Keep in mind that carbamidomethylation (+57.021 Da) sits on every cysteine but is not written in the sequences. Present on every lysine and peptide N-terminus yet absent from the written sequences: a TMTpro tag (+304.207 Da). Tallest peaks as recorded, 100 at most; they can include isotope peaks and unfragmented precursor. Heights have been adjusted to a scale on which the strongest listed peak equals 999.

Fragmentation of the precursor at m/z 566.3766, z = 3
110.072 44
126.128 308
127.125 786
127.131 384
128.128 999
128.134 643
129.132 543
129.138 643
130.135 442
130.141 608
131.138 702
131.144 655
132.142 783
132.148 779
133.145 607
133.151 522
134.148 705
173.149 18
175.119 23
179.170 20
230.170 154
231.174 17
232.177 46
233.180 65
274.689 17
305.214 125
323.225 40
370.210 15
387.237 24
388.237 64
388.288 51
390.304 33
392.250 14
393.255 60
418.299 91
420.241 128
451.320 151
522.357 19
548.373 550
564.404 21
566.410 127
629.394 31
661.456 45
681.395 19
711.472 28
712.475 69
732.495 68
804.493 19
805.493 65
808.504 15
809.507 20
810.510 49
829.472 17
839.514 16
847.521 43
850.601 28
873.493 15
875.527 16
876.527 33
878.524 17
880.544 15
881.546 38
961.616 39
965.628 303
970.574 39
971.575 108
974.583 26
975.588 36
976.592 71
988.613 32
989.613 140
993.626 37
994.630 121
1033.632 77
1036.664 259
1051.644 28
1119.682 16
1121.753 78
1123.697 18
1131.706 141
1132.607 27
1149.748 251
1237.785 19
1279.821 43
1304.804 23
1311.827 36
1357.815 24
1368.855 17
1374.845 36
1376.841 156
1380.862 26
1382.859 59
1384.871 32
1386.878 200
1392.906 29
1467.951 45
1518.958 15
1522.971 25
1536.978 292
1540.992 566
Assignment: LKDALPK 0.99
Modifications: only the fixed ones
Elemental formula: C60[13C]21H140N12[15N]6O19
Theoretical neutral mass: 1696.1069 Da
Error: +0.6 ppm
Neutral mass: 1696.108 Da
Residues the ladder does not order: none
Ion assignments:
126.128,reporter
127.125,reporter
127.131,reporter
128.128,reporter
128.134,reporter
129.132,reporter
129.138,reporter
130.135,reporter
130.141,reporter
131.138,reporter
131.144,reporter
132.142,reporter
132.148,reporter
133.145,reporter
133.151,reporter
134.148,reporter
274.689,y2++
305.214,cleaved tag
390.304,a1
418.299,b1
451.320,y1
548.373,y2
661.456,y3
732.495,y4
847.521,y5
850.601,b2
965.628,b3
1036.664,b4
1121.753,a5
1149.748,b5
1279.821,y6

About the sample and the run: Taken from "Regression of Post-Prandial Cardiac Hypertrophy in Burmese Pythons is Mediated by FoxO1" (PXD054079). The sample comes from Python bivittatus. The digesting enzyme was trypsin. The measurements were made on Q Exactive HF-X. Fragments with a clear isotope pattern were recalculated as singly charged ions.